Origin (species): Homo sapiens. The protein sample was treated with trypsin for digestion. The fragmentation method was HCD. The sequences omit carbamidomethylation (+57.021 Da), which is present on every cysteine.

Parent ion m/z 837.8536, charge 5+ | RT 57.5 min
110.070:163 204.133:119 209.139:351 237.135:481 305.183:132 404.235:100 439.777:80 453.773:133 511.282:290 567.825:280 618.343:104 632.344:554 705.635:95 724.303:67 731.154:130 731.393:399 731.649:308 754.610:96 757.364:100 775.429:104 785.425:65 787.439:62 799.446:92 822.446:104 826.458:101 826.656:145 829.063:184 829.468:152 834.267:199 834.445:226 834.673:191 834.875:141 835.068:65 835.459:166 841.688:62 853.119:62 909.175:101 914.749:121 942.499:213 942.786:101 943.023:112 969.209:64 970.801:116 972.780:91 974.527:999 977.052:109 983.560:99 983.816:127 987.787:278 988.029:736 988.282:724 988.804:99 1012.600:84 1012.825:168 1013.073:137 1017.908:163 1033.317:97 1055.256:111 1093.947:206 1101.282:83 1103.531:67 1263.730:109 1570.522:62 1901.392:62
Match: HVPRAVFVDLEPTVIDEIRNGPYRQLFHPEQLITGK via the M+1 peak - tentative / HVPRAVFVDLEPTVIDEIRN(+0.98)GPYRQLFHPEQLITGK - doubtful
What each peak is under the best match:
ion	m/z
y25^3	974.53
b11^2	632.34
b2	237.14
b13^2	731.39
a2	209.14
b9^2	511.28
b10^2	567.83
y16^2	942.50
H immonium	110.07
b8^2	453.77
y3	305.18
y2	204.13
y13-NH3^2	775.43
b7^2	404.24
y20^3	799.45